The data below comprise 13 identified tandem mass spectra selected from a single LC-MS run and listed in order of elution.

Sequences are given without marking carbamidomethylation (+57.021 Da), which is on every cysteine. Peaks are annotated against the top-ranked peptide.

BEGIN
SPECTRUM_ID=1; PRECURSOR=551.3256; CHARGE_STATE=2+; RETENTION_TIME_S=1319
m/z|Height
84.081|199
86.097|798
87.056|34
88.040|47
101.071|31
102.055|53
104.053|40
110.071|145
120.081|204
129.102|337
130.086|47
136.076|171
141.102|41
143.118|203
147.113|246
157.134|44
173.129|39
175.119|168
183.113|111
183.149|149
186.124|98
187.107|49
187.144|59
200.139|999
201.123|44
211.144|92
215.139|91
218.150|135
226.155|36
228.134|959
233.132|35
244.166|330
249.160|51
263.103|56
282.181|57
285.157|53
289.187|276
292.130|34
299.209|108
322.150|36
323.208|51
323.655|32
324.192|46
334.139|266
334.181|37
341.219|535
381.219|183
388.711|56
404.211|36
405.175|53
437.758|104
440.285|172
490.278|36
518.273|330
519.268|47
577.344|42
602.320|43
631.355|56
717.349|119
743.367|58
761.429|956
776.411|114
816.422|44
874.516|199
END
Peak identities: 147.11 [y1]; 244.17 [y2]; 440.29 [y4]; 577.34 [y5]; 761.43 [y7]; 381.22 [y7²⁺]; 874.52 [y8]; 437.76 [y8²⁺]; 228.13 [b2]; 341.22 [b3]; 129.10 [y1-H2O]; 130.09 [y1-NH3]; 226.16 [y2-H2O]; 323.21 [b3-H2O]; 324.19 [b3-NH3]; 87.06 [a1]; 200.14 [a2]; 183.15 [LP-CO internal]; 211.14 [LP internal]; 322.15 [PSH internal]; 518.27 [PSHPV internal]; 84.08 [imm. K-NH3]; 86.10 [imm. L/I]; 110.07 [imm. H]
Peptide matches:
1) NLLPSHPVPK (99%)
From protein: Moesin/ezrin/radixin homolog 1 (PSYICH_LOCUS12471, A0A9P0D1A4) | Position in protein: 1215-1224

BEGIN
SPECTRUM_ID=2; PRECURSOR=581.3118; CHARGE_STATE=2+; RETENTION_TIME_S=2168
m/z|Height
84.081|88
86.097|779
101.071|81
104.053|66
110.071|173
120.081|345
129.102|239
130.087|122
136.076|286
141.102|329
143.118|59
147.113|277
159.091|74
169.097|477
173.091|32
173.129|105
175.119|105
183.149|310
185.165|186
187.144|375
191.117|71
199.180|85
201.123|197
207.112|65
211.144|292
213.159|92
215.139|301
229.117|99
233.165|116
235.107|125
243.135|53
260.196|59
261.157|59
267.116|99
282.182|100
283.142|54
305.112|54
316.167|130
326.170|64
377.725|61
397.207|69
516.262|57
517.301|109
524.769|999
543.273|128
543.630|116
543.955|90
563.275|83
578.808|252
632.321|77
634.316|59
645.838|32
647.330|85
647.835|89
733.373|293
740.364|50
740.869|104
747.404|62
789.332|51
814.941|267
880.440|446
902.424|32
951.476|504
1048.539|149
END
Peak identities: 147.11 [y1]; 260.20 [y2]; 517.30 [y4]; 632.32 [y5]; 733.37 [y6]; 880.44 [y7]; 951.48 [y8]; 1048.54 [y9]; 524.77 [y9²⁺]; 211.14 [b2]; 282.18 [b3]; 902.42 [b8]; 129.10 [y1-H2O]; 130.09 [y1-NH3]; 516.26 [y9-NH3²⁺]; 183.15 [a2]; 141.10 [PA-CO internal]; 169.10 [PA internal]; 316.17 [PAF internal]; 84.08 [imm. K-NH3]; 86.10 [imm. L/I]; 101.07 [imm. Q]; 120.08 [imm. F]
Peptide matches:
1) LPAFTDEQIK (99%)
From protein: Beta-glucosidase (PSYICH_LOCUS1320, A0A9P0CGW8) | Position in protein: 305-314

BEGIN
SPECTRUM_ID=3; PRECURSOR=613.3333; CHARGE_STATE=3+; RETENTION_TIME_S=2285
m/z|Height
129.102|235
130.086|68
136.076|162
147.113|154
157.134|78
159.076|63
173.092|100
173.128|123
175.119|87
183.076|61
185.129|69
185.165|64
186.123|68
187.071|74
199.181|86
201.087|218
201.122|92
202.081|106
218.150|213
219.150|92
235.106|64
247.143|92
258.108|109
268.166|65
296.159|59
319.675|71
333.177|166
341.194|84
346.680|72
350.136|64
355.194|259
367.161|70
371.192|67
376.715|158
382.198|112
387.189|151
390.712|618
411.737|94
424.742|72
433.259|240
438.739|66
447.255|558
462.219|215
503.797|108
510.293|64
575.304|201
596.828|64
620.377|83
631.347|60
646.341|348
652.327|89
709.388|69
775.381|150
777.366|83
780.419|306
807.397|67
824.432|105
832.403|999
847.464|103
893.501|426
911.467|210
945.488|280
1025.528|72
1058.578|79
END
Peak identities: 147.11 [y1]; 218.15 [y2]; 333.18 [y3]; 462.22 [y4]; 575.30 [y5]; 646.34 [y6]; 775.38 [y7]; 832.40 [y8]; 945.49 [y9]; 1058.58 [y10]; 319.68 [b5²⁺]; 709.39 [b6]; 355.19 [b6²⁺]; 780.42 [b7]; 390.71 [b7²⁺]; 893.50 [b8]; 447.26 [b8²⁺]; 503.80 [b9²⁺]; 596.83 [b11²⁺]; 129.10 [y1-H2O]; 130.09 [y1-NH3]; 201.12 [y2-NH3]; 346.68 [b6-NH3²⁺]; 382.20 [b7-NH3²⁺]; 438.74 [b8-NH3²⁺]; 157.13 [AL-CO internal]; 159.08 [GE-CO internal]; 173.09 [EA-CO internal]; 183.08 [EA-H2O internal]; 185.13 [AL internal]; 187.07 [GE internal]; 201.09 [EA internal]; 258.11 [GEA internal]; 371.19 [LGEA internal]
Peptide matches:
1) KLMHQAALLGEAIEDAK (99%)
From protein: thioredoxin-disulfide reductase (NADPH) (PSYICH_LOCUS8574, A0A9P0GGZ1) | Position in protein: 113-129

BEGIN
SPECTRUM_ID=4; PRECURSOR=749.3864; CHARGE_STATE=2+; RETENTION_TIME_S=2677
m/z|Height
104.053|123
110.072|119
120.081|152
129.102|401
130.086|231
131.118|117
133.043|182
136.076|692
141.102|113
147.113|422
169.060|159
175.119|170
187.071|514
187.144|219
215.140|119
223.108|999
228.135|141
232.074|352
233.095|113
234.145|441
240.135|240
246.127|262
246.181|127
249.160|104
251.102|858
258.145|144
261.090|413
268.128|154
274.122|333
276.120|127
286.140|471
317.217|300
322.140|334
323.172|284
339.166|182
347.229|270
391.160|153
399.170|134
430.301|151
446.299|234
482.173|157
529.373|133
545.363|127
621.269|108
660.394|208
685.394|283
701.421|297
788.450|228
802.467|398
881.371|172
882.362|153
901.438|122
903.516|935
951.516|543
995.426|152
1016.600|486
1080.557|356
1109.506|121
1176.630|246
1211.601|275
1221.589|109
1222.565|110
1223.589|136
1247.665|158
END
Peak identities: 147.11 [y1]; 246.18 [y2]; 317.22 [y3]; 430.30 [y4]; 529.37 [y5]; 701.42 [y7]; 802.47 [y8]; 903.52 [y9]; 1016.60 [y10]; 1176.63 [y11]; 1247.67 [y12]; 251.10 [b2]; 322.14 [b3]; 482.17 [b4]; 129.10 [y1-H2O]; 130.09 [y1-NH3]; 233.10 [b2-H2O]; 223.11 [a2]; 187.14 [LT-CO internal]; 215.14 [LT internal]; 232.07 [AC internal]; 246.13 [CL-CO internal]; 274.12 [CL internal]; 133.04 [imm. C(cam)]; 136.08 [imm. Y]
Peptide matches:
1) SYACLTTGDVIAVK (99%)
From protein: Ubiquitin fusion degradation protein 1 homolog (PSYICH_LOCUS8255, A0A9P0GBU5) | Position in protein: 144-157

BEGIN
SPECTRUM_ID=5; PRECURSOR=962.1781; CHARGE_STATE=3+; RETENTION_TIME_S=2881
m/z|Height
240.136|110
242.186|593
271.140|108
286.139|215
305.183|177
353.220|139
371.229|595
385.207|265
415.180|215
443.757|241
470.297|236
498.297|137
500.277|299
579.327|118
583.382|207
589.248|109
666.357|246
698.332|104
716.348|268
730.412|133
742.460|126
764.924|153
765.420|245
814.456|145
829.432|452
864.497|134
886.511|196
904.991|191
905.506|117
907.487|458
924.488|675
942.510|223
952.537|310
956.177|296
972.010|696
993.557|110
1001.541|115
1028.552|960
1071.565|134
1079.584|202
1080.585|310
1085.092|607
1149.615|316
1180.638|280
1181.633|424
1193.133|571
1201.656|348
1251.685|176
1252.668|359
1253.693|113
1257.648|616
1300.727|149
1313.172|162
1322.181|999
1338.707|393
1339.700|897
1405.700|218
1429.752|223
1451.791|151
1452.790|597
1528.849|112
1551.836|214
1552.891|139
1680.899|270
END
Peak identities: 305.18 [y3]; 730.41 [y8]; 886.51 [y9]; 443.76 [y9²⁺]; 1001.54 [y10]; 1201.66 [y12]; 1300.73 [y13]; 1429.75 [y14]; 1528.85 [y15]; 764.92 [y15²⁺]; 814.46 [y16²⁺]; 907.49 [y18²⁺]; 972.01 [y19²⁺]; 1028.55 [y20²⁺]; 1085.09 [y21²⁺]; 1149.62 [y22²⁺]; 1193.13 [y23²⁺]; 1257.65 [y24²⁺]; 1322.18 [y25²⁺]; 924.49 [y26³⁺]; 242.19 [b2]; 371.23 [b3]; 500.28 [b4]; 716.35 [b6]; 829.43 [b7]; 942.51 [b8]; 1071.57 [b9]; 1313.17 [y25-H2O²⁺]; 353.22 [b3-H2O]; 698.33 [b6-H2O]; 956.18 [p-H2O³⁺]; 286.14 [GEV internal]; 385.21 [GEVV internal]; 415.18 [EGEV internal]; 765.42 [y15²⁺ isotope]
Peptide matches:
1) IKEESEIIEGEVVEVSIDRPATGVGTK (99%)
From protein: RuvB-like helicase (PSYICH_LOCUS12951, A0A9P0GEB5) | Position in protein: 130-156

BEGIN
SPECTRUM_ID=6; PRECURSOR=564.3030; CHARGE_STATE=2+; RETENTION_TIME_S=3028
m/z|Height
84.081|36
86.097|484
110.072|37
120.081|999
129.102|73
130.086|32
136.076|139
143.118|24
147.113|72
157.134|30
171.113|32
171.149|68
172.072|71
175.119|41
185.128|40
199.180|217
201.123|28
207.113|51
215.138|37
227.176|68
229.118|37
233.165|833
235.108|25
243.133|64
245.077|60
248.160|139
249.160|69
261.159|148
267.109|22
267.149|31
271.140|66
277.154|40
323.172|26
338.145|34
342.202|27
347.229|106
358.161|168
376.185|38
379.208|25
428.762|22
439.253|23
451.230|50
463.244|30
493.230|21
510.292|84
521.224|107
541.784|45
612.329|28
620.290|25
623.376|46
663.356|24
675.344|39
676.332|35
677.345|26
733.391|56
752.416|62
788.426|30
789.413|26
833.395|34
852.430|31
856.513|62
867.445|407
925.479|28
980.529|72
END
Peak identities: 147.11 [y1]; 248.16 [y2]; 347.23 [y3]; 510.29 [y4]; 623.38 [y5]; 752.42 [y6]; 867.45 [y7]; 980.53 [y8]; 261.16 [b2]; 376.19 [b3]; 129.10 [y1-H2O]; 130.09 [y1-NH3]; 233.17 [a2]; 201.12 [VT internal]; 215.14 [EL-CO internal]; 229.12 [LD internal]; 243.13 [EL internal]; 245.08 [DE internal]; 249.16 [LY-CO internal]; 277.15 [LY internal]; 358.16 [LDE internal]; 521.22 [DELY internal]; 84.08 [imm. K-NH3]; 86.10 [imm. L/I]; 120.08 [imm. F]; 136.08 [imm. Y]
Peptide matches:
1) FLDELYVTK (99%)
From protein: Apolipoprotein D (PSYICH_LOCUS15107, A0A9P0D6Y8) | Position in protein: 158-166

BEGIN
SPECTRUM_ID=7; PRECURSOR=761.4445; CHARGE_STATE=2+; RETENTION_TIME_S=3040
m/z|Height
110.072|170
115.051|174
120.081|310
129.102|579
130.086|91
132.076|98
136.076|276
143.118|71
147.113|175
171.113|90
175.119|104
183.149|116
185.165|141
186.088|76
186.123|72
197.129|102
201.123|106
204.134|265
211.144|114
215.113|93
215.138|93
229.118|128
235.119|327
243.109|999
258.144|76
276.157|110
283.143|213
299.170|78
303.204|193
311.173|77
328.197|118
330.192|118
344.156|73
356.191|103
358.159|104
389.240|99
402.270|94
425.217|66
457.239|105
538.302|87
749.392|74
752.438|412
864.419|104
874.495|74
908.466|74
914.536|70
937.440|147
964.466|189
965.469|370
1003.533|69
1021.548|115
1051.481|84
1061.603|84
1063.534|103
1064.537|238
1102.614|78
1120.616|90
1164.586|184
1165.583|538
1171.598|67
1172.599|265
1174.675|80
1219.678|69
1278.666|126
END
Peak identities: 147.11 [y1]; 204.13 [y2]; 303.20 [y3]; 402.27 [y4]; 914.54 [y10]; 1061.60 [y11]; 1174.68 [y12]; 235.12 [b2]; 908.47 [b9]; 1021.55 [b10]; 1120.62 [b11]; 1219.68 [b12]; 129.10 [y1-H2O]; 130.09 [y1-NH3]; 186.12 [y2-H2O]; 330.19 [b3-H2O]; 1003.53 [b10-H2O]; 1102.61 [b11-H2O]; 752.44 [p-H2O²⁺]; 110.07 [imm. H]; 120.08 [imm. F]
Peptide matches:
1) HPILFGGGELVVVGK (99%)
From protein: Inter-alpha-trypsin inhibitor heavy chain H4-like (PSYICH_LOCUS13579, A0A9P0D302) | Position in protein: 534-548

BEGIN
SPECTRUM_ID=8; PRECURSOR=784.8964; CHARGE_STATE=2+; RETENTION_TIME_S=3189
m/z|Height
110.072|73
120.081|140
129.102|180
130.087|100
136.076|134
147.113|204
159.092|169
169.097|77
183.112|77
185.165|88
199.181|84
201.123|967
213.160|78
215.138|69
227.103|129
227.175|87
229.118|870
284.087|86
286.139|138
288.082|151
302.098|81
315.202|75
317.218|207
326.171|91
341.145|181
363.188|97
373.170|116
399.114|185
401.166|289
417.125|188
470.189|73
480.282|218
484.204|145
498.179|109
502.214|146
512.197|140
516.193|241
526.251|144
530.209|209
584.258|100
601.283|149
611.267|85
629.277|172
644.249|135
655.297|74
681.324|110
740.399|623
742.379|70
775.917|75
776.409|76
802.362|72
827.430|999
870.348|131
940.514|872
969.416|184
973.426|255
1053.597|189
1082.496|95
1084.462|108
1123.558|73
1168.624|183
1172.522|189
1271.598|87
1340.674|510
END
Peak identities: 147.11 [y1]; 317.22 [y3]; 480.28 [y4]; 740.40 [y6]; 827.43 [y7]; 940.51 [y8]; 1053.60 [y9]; 1168.62 [y10]; 1340.67 [y12]; 229.12 [b2]; 286.14 [b3]; 401.17 [b4]; 516.19 [b5]; 629.28 [b6]; 129.10 [y1-H2O]; 130.09 [y1-NH3]; 498.18 [b5-H2O]; 611.27 [b6-H2O]; 201.12 [a2]; 373.17 [a4]; 601.28 [a6]; 199.18 [II-CO internal]; 227.18 [II internal]; 284.09 [EGD-H2O internal]; 288.08 [GDD internal]; 302.10 [EGD internal]; 417.13 [EGDD internal]; 136.08 [imm. Y]
Peptide matches:
1) VEGDDIISPYYGIK (99%)
From protein: Dolichyl-diphosphooligosaccharide--protein glycosyltransferase subunit 2 (PSYICH_LOCUS5376, A0A9P0CQR2) | Position in protein: 47-60

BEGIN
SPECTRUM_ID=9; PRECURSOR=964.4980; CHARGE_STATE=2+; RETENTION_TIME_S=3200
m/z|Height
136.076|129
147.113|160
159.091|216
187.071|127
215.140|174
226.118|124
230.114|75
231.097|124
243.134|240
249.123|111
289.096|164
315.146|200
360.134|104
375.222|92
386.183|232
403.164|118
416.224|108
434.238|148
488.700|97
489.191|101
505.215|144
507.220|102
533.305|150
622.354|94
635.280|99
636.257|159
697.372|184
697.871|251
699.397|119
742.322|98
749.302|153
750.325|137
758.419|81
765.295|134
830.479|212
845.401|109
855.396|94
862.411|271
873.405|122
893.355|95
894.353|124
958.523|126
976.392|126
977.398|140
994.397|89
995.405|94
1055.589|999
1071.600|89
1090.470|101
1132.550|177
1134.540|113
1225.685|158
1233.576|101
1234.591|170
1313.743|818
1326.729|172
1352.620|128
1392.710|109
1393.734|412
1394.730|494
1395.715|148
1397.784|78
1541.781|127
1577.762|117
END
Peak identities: 147.11 [y1]; 434.24 [y3]; 533.31 [y4]; 830.48 [y7]; 958.52 [y8]; 1055.59 [y9]; 1225.69 [y11]; 1326.73 [y12]; 1397.78 [y13]; 699.40 [y13²⁺]; 243.13 [b2]; 403.16 [b3]; 873.41 [b8]; 1395.72 [b13]; 416.22 [y3-H2O]; 742.32 [b7-H2O]; 855.40 [b8-H2O]; 215.14 [a2]; 230.11 [ATG internal]; 360.13 [CQA internal]; 622.35 [PQPTVV internal]; 159.09 [imm. W]
Peptide matches:
1) LECQATGIPQPTVVWTK (99%)
From protein: Basement membrane-specific heparan sulfate proteoglycan core protein (PSYICH_LOCUS13547, A0A9P0D2X8) | Position in protein: 2945-2961

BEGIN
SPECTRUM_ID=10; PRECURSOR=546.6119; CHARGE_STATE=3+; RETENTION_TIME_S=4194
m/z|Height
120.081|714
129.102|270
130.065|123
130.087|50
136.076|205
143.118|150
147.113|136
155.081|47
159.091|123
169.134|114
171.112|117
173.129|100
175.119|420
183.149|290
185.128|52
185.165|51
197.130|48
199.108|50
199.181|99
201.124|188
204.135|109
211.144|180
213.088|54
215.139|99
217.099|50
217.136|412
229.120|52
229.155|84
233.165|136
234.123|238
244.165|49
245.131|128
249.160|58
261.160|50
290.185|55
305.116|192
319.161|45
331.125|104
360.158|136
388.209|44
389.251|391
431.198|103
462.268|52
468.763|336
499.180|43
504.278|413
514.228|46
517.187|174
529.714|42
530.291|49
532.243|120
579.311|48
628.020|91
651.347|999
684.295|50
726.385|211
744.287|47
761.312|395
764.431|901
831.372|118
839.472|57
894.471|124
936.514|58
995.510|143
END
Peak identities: 175.12 [y1]; 389.25 [y3]; 504.28 [y4]; 651.35 [y5]; 764.43 [y6]; 245.13 [b2]; 360.16 [b3]; 431.20 [b4]; 532.24 [b5]; 761.31 [b7]; 514.23 [b5-H2O]; 744.29 [b7-NH3]; 217.14 [a2]; 197.13 [TI-H2O internal]; 201.12 [ID-CO internal]; 215.14 [TI internal]; 229.12 [ID internal]; 233.17 [LF-CO internal]; 261.16 [LF internal]; 331.13 [TND internal]; 120.08 [imm. F]
Peptide matches:
1) MIDATNDILFDTIR (99%)
From protein: Fatty acyl-CoA reductase (PSYICH_LOCUS14727, A0A9P0D7V1) | Position in protein: 72-85

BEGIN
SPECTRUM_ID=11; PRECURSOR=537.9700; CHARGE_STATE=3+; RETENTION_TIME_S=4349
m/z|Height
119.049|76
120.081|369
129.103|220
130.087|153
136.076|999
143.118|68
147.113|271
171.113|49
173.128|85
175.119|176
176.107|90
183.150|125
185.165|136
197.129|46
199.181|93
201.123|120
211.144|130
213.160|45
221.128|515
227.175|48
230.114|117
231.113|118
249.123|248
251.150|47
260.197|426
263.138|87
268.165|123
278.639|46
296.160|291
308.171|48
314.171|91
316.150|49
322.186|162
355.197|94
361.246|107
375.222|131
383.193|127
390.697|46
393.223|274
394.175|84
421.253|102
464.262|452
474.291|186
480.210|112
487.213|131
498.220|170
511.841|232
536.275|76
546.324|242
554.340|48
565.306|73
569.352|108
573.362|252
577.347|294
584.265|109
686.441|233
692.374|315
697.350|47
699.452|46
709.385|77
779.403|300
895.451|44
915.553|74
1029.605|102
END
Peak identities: 147.11 [y1]; 260.20 [y2]; 375.22 [y3]; 474.29 [y4]; 573.36 [y5]; 686.44 [y6]; 915.55 [y8]; 171.11 [b2]; 487.21 [b5]; 584.27 [b6]; 697.35 [b7]; 129.10 [y1-H2O]; 130.09 [y1-NH3]; 554.34 [y10-H2O²⁺]; 143.12 [a2]; 314.17 [VVD internal]
Peptide matches:
1) IGNDSPLTQLVVDLK (99%)
From protein: Peptidase M1 leukotriene A4 hydrolase/aminopeptidase C-terminal domain-containing protein (PSYICH_LOCUS8474, A0A9P0GG77) | Position in protein: 386-400

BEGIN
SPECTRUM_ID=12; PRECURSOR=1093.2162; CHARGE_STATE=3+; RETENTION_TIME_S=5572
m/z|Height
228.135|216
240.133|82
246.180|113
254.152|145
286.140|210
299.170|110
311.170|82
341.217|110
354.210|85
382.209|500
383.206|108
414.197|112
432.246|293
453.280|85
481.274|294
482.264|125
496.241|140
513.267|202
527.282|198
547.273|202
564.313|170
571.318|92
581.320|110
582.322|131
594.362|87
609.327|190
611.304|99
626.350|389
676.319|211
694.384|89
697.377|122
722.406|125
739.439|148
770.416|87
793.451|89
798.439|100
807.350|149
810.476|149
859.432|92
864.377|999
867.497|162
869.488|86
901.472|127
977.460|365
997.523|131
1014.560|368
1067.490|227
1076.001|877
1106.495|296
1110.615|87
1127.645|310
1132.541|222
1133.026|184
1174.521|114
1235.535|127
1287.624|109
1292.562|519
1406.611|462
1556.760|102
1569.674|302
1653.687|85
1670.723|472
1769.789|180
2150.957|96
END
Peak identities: 246.18 [y2]; 432.25 [y4]; 547.27 [y5]; 676.32 [y6]; 807.35 [y7]; 864.38 [y8]; 977.46 [y9]; 1106.50 [y10]; 1235.54 [y11]; 1292.56 [y12]; 1406.61 [y13]; 1569.67 [y14]; 1670.72 [y15]; 1769.79 [y16]; 1076.00 [y20²⁺]; 1132.54 [y21²⁺]; 286.14 [b3]; 513.27 [b5]; 626.35 [b6]; 739.44 [b7]; 810.48 [b8]; 867.50 [b9]; 1014.56 [b10]; 1127.65 [b11]; 1653.69 [y15-NH3]; 1067.49 [y20-NH3²⁺]; 496.24 [b5-NH3]; 609.33 [b6-NH3]; 722.41 [b7-NH3]; 793.45 [b8-NH3]; 1110.62 [b11-NH3]; 228.14 [LN internal]; 254.15 [PGV internal]; 299.17 [ALN internal]; 341.22 [LNI internal]; 382.21 [PGVQ internal]; 414.20 [DALN internal]; 481.27 [PGVQV internal]; 582.32 [PGVQVT internal]
Peptide matches:
1) VDALNILAGFLPGVQVTYNGEEIGMEDGEVK (99%)
From protein: alpha-glucosidase (PSYICH_LOCUS1132, A0A9P0G5P4) | Position in protein: 372-402

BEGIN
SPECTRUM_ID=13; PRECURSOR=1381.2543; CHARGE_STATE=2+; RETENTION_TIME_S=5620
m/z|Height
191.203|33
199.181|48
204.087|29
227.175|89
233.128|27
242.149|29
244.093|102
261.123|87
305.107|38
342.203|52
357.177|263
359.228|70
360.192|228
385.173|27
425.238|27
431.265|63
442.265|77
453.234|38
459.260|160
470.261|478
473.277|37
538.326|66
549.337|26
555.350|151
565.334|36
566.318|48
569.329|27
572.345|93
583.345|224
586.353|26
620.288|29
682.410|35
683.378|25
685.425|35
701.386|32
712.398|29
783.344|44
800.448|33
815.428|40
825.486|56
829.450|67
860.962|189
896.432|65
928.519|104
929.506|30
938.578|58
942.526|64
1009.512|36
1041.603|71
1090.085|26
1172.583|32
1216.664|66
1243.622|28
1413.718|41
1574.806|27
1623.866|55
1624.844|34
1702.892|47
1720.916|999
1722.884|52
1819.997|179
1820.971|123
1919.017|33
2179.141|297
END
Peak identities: 620.29 [y5]; 783.34 [y6]; 896.43 [y7]; 1009.51 [y8]; 1172.58 [y9]; 1243.62 [y10]; 1413.72 [y12]; 1623.87 [y14]; 1720.92 [y15]; 860.96 [y15²⁺]; 1820.00 [y16]; 2179.14 [y19]; 1090.09 [y19²⁺]; 227.18 [b2]; 342.20 [b3]; 470.26 [b4]; 583.35 [b5]; 942.53 [b8]; 1041.60 [b9]; 1702.89 [y15-H2O]; 453.23 [b4-NH3]; 565.33 [b5-H2O]; 566.32 [b5-NH3]; 199.18 [a2]; 442.27 [a4]; 555.35 [a5]; 233.13 [PY-CO internal]; 242.15 [QI internal]; 244.09 [DQ internal]; 261.12 [PY internal]; 357.18 [LDQ internal]; 360.19 [PYV internal]; 459.26 [PYVV internal]; 473.28 [IPYV internal]; 549.34 [PPLGLA internal]
Peptide matches:
1) ILDQIPYVVPPLGLAYIIYDQTEK (99%)
From protein: Cytochrome b-c1 complex subunit 8 (PSYICH_LOCUS4723, A0A9P0G8J7) | Position in protein: 42-65

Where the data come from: Sample origin: Psylliodes chrysocephalus. The sample: material: whole body, adult females (pool of 4). Enzyme: trypsin. How were the spectra acquired? On Q Exactive, using HCD.